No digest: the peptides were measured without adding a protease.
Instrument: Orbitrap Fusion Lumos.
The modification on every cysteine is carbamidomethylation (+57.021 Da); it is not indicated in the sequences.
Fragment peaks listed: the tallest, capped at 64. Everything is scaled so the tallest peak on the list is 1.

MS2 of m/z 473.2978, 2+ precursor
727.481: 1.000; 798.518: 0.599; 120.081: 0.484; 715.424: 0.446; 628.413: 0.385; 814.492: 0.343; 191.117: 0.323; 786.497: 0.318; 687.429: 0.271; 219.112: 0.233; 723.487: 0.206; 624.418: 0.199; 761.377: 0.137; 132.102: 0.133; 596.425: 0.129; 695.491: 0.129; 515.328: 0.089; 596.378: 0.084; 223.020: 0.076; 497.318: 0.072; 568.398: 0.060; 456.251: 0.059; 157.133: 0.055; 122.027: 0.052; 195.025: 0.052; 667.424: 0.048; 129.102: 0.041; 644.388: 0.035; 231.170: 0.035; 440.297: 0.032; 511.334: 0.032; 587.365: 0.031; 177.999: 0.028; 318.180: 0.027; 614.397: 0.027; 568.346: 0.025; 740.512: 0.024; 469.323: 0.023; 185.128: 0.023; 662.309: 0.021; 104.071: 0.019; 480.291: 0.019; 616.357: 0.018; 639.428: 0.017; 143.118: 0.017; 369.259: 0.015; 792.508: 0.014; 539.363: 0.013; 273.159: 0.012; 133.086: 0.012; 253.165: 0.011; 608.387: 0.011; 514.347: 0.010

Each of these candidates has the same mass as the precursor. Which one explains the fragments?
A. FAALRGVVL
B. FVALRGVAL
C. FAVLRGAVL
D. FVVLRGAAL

C, sequence FAVLRGAVL.

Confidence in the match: 99%
Peak assignments:
- 120.081: Imm-F
- 132.102: y1
- 191.117: a2
- 219.112: b2
- 231.170: y2
- 318.180: b3
- 369.259: int. VLR
- 440.297: int. AVLR
- 515.328: y5
- 587.365: b5
- 628.413: y6
- 644.388: b6
- 687.429: a7
- 715.424: b7
- 727.481: y7
- 786.497: a8
- 798.518: y8
- 814.492: b8